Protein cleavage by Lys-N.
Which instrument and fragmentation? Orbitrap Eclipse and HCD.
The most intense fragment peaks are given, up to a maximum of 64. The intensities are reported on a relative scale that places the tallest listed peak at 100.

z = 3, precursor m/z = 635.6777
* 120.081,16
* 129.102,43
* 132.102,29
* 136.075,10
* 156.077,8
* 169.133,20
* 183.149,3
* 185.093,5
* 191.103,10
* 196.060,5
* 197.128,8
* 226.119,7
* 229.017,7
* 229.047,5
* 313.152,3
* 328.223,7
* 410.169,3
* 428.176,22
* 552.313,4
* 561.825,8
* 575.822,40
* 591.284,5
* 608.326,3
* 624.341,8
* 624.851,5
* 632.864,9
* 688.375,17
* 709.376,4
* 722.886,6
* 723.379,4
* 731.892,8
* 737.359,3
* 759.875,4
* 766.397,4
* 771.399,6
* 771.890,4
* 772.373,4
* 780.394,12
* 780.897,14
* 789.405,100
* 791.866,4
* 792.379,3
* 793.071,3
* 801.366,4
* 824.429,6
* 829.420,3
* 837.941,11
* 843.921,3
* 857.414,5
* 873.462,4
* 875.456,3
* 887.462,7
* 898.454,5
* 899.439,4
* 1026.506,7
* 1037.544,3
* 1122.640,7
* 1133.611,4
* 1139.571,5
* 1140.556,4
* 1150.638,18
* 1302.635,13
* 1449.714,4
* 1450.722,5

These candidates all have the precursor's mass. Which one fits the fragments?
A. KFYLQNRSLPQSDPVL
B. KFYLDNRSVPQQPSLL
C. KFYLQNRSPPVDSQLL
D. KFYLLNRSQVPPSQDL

A
Matches (b and y ions) = 12 for A, 3 for B, 5 for C and 5 for D.

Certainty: confident
What each peak is: 132.102 (y1+) | 328.223 (y3+) | 552.313 (b4+) | 1037.544 (b8+) | 1150.638 (b9+) | 575.822 (b9++) | 624.341 (b10++) | 688.375 (b11++) | 731.892 (b12++) | 789.405 (b13++) | 837.941 (b14++) | 887.462 (b15++) | 1133.611 (b9-NH3+) | 722.886 (b12-H2O++) | 723.379 (b12-NH3++) | 780.394 (b13-H2O++) | 780.897 (b13-NH3++) | 829.420 (b14-NH3++) | 1122.640 (a9+) | 169.133 (PV-CO internal) | 197.128 (PV internal) | 226.119 (PQ internal) | 313.152 (PQS internal) | 428.176 (PQSD internal) | 120.081 (F immonium) | 136.075 (Y immonium)